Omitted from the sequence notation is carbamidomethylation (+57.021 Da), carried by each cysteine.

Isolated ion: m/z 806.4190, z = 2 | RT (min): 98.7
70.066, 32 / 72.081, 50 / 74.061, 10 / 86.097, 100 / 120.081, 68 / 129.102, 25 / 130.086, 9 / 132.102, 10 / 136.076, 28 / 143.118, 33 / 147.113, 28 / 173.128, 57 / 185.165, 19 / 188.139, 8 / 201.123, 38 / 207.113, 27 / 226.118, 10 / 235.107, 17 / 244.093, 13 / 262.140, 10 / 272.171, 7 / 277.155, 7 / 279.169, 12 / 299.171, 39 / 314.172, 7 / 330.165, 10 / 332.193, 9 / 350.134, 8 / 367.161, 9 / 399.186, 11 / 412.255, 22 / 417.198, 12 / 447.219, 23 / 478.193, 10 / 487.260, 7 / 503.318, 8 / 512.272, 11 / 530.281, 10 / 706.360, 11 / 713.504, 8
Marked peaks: 147.113 (y1); 262.140 (y2); 503.318 (y4); 706.360 (y12^2); 201.123 (b2); 417.198 (b4); 530.281 (b5); 129.102 (y1-18); 130.086 (y1-17); 399.186 (b4-18); 512.272 (b5-18); 74.061 (a1); 173.128 (a2); 277.155 (internal LY); 330.165 (internal SEL); 72.081 (V immonium); 86.097 (L/I immonium); 136.076 (Y immonium)
Potential peptides:
1. TVSELYGMLDKLDK (prob. 90%)
Modifications: none | Molecular formula: C71H118N16O24S | Calculated monoisotopic mass: 1610.8226 Da | Precursor mass error: +0.6 ppm | Matched intensity: 52% | Bond coverage: 6 of 13 | Precursor neutral mass: 1610.823 Da | Order not shown by the fragments: T1-V2, S3-E4, Y6-D10, K11-L12

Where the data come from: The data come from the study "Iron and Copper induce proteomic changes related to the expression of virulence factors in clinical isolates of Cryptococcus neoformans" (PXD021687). The specimen is from Cryptococcus neoformans VNI. Conditions of this sample: strain: clinical isolate 2807 (VNI); material: cytoplasmic protein extract of yeast cells; medium: minimal medium. The digest was prepared with trypsin. Measured on Q Exactive HF.